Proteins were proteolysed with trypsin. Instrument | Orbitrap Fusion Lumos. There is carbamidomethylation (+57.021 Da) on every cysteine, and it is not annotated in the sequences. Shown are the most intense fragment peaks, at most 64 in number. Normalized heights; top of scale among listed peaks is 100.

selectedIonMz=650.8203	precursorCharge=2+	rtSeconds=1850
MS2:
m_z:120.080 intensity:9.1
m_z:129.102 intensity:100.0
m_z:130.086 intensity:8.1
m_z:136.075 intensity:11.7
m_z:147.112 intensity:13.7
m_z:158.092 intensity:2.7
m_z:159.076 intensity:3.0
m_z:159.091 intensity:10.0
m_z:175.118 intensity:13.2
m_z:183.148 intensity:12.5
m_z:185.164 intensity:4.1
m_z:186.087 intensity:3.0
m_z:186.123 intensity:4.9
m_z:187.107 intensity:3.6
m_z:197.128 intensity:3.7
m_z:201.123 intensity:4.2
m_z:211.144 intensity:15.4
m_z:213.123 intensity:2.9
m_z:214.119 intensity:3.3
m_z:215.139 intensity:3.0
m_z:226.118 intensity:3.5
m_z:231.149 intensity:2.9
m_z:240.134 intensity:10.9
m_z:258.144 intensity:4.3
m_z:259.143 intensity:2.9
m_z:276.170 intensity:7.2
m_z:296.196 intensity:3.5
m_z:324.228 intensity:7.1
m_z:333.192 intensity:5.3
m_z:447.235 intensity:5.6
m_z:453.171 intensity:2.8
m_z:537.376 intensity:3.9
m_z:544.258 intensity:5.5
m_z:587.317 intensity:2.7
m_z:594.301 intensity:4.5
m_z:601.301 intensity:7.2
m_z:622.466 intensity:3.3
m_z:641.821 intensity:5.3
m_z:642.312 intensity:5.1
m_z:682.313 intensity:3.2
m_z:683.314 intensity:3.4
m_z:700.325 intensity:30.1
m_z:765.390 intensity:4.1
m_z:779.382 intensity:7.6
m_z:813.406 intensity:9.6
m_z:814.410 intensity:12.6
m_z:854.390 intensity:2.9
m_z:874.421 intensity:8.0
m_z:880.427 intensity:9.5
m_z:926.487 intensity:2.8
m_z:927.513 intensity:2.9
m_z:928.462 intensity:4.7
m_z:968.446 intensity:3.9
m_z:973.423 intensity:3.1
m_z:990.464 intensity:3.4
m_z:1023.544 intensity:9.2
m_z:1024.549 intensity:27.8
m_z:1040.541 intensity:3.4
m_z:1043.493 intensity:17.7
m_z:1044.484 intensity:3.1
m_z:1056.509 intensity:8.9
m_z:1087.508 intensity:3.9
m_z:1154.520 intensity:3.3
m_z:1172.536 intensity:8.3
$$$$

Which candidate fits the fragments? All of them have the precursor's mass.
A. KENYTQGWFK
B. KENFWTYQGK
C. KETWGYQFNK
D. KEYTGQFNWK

D
The counts of b and y ions that match are 5 for A, 5 for B, 5 for C and 11 for D.

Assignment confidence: 99%
Explained peaks: {"129.10": "y1-H2O", "1043.49": "y8", "147.11": "y1", "136.08": "Y immonium", "240.13": "b2-H2O", "159.09": "W immonium", "880.43": "y7", "120.08": "F immonium", "1172.54": "y9", "130.09": "y1-NH3", "779.38": "y6", "447.24": "y3", "333.19": "y2", "642.31": "prec-NH3^2+", "594.30": "y4", "258.14": "b2", "968.45": "b8", "1154.52": "b9"}